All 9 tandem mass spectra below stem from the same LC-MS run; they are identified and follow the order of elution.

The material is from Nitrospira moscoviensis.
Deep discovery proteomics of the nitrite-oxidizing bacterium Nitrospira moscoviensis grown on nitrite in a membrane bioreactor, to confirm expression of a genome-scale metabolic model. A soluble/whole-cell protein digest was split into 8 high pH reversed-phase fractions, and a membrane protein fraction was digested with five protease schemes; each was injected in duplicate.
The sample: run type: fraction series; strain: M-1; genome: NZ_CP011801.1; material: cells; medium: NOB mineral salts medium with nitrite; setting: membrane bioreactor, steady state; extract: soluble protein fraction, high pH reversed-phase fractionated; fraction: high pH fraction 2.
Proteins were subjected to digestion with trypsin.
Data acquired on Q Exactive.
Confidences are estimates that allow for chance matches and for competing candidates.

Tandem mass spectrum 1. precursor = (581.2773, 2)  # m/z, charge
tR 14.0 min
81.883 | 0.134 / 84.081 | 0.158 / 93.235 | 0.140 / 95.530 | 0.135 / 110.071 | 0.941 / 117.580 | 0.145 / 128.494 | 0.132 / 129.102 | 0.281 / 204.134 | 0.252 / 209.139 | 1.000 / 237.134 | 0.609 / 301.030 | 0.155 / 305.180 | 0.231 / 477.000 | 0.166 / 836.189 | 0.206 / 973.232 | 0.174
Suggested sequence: HVTFDEQTGK 0.90
Monoisotopic mass: 1160.5462 Da; Backbone bonds with an ion: 3 of 9; Protein match: Uncharacterized protein (NITMOv2_1173, A0A0K2G9R6); Residues: 355-364
Peak identities: 84.081 [imm K-NH3], 110.071 [imm H], 129.102 [y1-H2O], 204.134 [y2], 209.139 [a2], 237.134 [b2], 305.180 [y3]

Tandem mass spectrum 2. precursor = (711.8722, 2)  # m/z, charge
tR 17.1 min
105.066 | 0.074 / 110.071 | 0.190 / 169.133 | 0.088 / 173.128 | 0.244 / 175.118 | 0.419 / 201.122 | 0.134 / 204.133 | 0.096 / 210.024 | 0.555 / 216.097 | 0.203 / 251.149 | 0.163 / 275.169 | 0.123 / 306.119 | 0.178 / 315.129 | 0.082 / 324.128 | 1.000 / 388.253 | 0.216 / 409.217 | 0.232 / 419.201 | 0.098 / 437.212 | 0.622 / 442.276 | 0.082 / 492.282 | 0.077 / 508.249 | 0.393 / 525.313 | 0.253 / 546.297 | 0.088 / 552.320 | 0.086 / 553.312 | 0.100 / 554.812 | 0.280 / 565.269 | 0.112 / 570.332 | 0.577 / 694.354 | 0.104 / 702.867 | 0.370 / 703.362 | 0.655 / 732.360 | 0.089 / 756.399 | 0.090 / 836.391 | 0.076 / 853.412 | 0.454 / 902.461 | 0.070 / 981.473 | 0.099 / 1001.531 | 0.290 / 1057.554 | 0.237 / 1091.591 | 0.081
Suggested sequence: QGEPVRADQPVAR 0.90
Monoisotopic mass: 1421.7375 Da; Backbone bonds with an ion: 5 of 12; Protein match: KOW domain-containing protein (NITMOv2_3301, A0A0K2GFR2); Residues: 33-45
Peak identities: 175.118 [y1], 315.129 [b3], 442.276 [y4], 546.297 [y10-NH3++], 553.312 [y5-NH3], 554.812 [y10++], 570.332 [y5], 702.867 [parent-H2O++], 703.362 [parent-NH3++], 756.399 [y7], 836.391 [b8-NH3], 853.412 [b8], 981.473 [b9], 1091.591 [y10-NH3]

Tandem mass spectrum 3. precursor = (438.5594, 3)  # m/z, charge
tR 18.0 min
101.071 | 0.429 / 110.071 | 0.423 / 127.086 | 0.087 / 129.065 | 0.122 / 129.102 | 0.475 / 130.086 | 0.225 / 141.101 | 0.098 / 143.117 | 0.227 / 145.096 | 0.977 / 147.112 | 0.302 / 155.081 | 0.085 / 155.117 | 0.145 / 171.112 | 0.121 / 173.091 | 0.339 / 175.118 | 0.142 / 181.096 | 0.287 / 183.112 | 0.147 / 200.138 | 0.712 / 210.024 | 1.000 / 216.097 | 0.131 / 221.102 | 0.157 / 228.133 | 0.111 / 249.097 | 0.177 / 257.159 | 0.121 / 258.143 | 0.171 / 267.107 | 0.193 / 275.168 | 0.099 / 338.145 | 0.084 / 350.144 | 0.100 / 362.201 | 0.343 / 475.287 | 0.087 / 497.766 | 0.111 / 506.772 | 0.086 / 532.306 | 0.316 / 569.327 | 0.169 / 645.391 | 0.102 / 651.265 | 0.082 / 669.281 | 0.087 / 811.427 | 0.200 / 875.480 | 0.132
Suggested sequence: TAEHTELGLSQK 0.99
Monoisotopic mass: 1312.6623 Da; Backbone bonds with an ion: 9 of 11; Protein match: IPT/TIG domain-containing protein (NITMOv2_2480, A0A0K2GD69); Residues: 432-443
Peak identities: 101.071 [imm Q], 110.071 [imm H], 129.102 [y1-H2O], 130.086 [y1-NH3], 143.117 [int. LG-CO], 145.096 [a2], 147.112 [y1], 155.081 [b2-H2O], 171.112 [int. LG], 173.091 [b2], 216.097 [int. SQ], 249.097 [int. EH-H2O], 257.159 [y2-H2O], 258.143 [y2-NH3], 267.107 [int. EH], 275.168 [y2], 338.145 [int. AEH], 362.201 [y3], 475.287 [y4], 497.766 [y9-H2O++], 506.772 [y9++], 532.306 [y5], 645.391 [y6], 651.265 [b6-H2O], 669.281 [b6], 875.480 [y8]

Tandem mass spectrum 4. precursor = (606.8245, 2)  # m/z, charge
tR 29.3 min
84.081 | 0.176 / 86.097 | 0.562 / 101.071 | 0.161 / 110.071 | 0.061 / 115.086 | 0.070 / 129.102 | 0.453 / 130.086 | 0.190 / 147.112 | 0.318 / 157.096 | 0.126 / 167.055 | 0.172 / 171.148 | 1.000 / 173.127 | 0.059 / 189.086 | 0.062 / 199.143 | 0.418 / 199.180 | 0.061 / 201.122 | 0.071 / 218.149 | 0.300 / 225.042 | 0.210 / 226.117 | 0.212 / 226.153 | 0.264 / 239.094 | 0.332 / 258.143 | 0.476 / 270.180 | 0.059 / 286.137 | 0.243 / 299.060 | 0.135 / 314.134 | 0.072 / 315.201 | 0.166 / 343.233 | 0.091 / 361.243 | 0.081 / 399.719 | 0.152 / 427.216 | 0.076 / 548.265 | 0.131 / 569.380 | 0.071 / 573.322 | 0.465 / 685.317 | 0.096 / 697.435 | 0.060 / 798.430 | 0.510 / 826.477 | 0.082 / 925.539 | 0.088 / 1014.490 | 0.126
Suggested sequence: VVTDPQPDTLK 0.99
Monoisotopic mass: 1211.6398 Da; Backbone bonds with an ion: 5 of 10; Protein match: Magnesium transport protein CorA (corA, A0A0K2GKM9); Residues: 199-209
Peak identities: 84.081 [imm K-NH3], 86.097 [imm L/I], 101.071 [imm Q], 129.102 [y1-H2O], 130.086 [y1-NH3], 147.112 [y1], 171.148 [a2], 173.127 [int. VT-CO], 199.143 [b2], 201.122 [int. VT], 226.117 [int. PQ], 314.134 [int. TDP], 343.233 [y3-H2O], 361.243 [y3], 399.719 [y7++], 427.216 [int. PDTL], 573.322 [y5], 798.430 [y7]

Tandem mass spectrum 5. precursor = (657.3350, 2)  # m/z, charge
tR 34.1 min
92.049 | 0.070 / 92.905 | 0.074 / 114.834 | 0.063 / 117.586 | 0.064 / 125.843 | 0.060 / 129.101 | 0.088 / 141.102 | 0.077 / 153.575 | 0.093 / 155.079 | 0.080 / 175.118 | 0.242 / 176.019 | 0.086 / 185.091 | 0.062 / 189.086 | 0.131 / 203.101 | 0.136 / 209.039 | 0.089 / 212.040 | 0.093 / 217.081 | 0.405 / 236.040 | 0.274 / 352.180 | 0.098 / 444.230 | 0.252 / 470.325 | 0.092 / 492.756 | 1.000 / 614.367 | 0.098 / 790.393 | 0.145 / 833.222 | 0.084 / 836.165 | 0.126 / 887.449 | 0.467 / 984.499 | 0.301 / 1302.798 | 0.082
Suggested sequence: SELPPSEGSAAIR 0.90
Monoisotopic mass: 1312.6623 Da; Backbone bonds with an ion: 5 of 12; Protein match: AAA+ ATPase domain-containing protein (NITMOv2_2237, A0A0K2GCH9); Residues: 400-412
Peak identities: 175.118 [y1], 185.091 [int. PS], 189.086 [a2], 217.081 [b2], 444.230 [y9++], 492.756 [y10++], 790.393 [y8], 887.449 [y9], 984.499 [y10]

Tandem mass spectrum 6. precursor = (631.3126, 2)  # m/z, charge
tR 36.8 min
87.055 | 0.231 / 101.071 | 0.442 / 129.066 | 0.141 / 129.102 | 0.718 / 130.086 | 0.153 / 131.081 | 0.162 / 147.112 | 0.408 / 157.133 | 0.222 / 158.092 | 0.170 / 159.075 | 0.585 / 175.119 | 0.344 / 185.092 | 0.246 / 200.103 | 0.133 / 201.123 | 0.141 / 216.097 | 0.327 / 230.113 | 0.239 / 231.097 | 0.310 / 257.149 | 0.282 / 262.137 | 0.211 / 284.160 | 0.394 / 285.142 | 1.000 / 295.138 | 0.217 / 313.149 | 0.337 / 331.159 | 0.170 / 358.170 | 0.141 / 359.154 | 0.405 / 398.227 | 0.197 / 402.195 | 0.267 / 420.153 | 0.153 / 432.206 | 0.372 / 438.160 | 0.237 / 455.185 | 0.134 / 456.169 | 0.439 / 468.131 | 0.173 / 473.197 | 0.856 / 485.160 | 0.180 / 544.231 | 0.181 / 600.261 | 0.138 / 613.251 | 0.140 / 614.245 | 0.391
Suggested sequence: TTQAVLSEPSQT 0.90
Monoisotopic mass: 1260.6198 Da; Backbone bonds with an ion: 3 of 11; Protein match: Ribonuclease (rnhC, A0A0K2G8L7); Residues: 206-217
Peak identities: 101.071 [imm Q], 185.092 [b2-H2O], 230.113 [y2-H2O], 231.097 [y2-NH3], 313.149 [b3-H2O], 331.159 [b3], 402.195 [b4], 432.206 [y4], 544.231 [y5-NH3]

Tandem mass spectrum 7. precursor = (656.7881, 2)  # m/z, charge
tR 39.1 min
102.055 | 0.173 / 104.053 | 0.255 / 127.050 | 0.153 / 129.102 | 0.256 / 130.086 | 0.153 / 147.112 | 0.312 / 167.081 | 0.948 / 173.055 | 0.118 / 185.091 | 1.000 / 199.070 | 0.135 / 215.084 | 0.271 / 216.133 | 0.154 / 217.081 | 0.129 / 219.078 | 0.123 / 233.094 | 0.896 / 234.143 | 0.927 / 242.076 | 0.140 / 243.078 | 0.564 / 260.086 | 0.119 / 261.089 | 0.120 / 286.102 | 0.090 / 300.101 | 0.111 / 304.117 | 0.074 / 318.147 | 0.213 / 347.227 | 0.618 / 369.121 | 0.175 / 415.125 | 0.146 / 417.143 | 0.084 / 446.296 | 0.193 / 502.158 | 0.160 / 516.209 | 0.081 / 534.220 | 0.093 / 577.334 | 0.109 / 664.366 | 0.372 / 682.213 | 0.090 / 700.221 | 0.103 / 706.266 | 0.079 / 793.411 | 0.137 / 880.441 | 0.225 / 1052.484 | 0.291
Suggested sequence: EMGDSESMVISK 0.99
Monoisotopic mass: 1311.5687 Da; Backbone bonds with an ion: 9 of 11; Protein match: Large ribosomal subunit protein uL22 (rplV, A0A0K2G9U8); Residues: 63-74
Peak identities: 102.055 [a1], 104.053 [imm M], 129.102 [y1-H2O], 130.086 [y1-NH3], 147.112 [y1], 173.055 [int. GD], 199.070 [int. SE-H2O], 216.133 [y2-H2O], 217.081 [int. SE], 219.078 [int. SM], 233.094 [a2], 234.143 [y2], 242.076 [int. GDS-H2O], 243.078 [b2-H2O], 260.086 [int. GDS], 261.089 [b2], 300.101 [b3-H2O], 318.147 [int. SMV], 347.227 [y3], 415.125 [b4-H2O], 446.296 [y4], 502.158 [b5-H2O], 577.334 [y5], 664.366 [y6], 793.411 [y7], 880.441 [y8], 1052.484 [y10]

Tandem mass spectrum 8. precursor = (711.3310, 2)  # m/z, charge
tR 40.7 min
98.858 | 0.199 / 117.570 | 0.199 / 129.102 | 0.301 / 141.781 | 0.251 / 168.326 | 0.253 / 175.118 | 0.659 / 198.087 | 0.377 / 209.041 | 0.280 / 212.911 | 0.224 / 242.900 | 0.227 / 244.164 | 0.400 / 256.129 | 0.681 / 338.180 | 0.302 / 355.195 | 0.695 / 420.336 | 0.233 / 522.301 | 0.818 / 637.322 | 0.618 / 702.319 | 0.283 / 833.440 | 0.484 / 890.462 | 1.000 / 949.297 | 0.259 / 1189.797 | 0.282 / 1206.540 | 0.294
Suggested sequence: QSGSGDGPVDAIYR 0.90
Monoisotopic mass: 1420.6583 Da; Backbone bonds with an ion: 6 of 13; Protein match: 2-isopropylmalate synthase (leuA, A0A0K2G8K3); Residues: 420-433
Peak identities: 175.118 [y1], 198.087 [b2-H2O], 338.180 [y2], 522.301 [y4], 637.322 [y5], 702.319 [parent-H2O++], 833.440 [y7], 890.462 [y8]

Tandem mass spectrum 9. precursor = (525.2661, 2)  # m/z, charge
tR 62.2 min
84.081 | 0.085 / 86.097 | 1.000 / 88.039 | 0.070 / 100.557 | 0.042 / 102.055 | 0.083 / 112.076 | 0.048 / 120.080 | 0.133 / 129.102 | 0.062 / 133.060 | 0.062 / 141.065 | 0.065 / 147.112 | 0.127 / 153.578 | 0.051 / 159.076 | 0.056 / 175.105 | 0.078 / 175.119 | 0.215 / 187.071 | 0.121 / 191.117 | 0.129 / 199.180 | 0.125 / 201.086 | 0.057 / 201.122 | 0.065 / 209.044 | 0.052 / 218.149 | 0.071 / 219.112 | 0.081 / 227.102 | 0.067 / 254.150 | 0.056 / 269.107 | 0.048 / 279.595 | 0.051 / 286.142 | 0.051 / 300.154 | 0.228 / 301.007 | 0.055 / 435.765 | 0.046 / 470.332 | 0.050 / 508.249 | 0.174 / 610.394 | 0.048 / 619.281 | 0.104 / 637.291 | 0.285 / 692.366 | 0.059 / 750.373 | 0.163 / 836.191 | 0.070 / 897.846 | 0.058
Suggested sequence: ADLIEAFDR 0.99
Monoisotopic mass: 1048.5189 Da; Backbone bonds with an ion: 5 of 8; Protein match: Cation efflux system protein CzcA (czcA, A0A0K2GED4); Residues: 638-646
Peak identities: 86.097 [imm L/I], 88.039 [imm D], 102.055 [imm E], 120.080 [imm F], 159.076 [a2], 175.119 [y1], 187.071 [b2], 191.117 [int. AF-CO], 201.086 [int. EA], 219.112 [int. AF], 300.154 [b3], 508.249 [y4], 619.281 [y5-H2O], 637.291 [y5], 750.373 [y6]